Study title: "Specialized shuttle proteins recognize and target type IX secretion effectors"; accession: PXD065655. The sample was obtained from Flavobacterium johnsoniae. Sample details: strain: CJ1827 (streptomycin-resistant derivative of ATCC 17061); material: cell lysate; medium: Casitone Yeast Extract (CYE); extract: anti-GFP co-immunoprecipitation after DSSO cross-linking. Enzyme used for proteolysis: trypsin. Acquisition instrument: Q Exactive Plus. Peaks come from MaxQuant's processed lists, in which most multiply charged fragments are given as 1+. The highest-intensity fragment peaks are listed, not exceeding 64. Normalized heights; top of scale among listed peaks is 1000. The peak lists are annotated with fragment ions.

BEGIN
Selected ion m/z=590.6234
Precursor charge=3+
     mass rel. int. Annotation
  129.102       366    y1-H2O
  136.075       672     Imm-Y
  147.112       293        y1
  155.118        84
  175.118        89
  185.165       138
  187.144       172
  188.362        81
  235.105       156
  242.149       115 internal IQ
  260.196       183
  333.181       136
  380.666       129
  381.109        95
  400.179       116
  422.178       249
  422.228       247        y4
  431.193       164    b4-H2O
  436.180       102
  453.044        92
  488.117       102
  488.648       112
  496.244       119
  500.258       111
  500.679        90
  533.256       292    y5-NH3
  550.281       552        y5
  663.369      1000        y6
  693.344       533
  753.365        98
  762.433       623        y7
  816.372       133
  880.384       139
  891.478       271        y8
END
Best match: YPSTNNTTEVIQSTSK - 0.90
Modifications: none; Monoisotopic mass: 1768.8479 Da; Bonds covered: 6 of 15; Neutral mass: 1768.848 Da; Order taken from the database: Y1-T8, S13-S15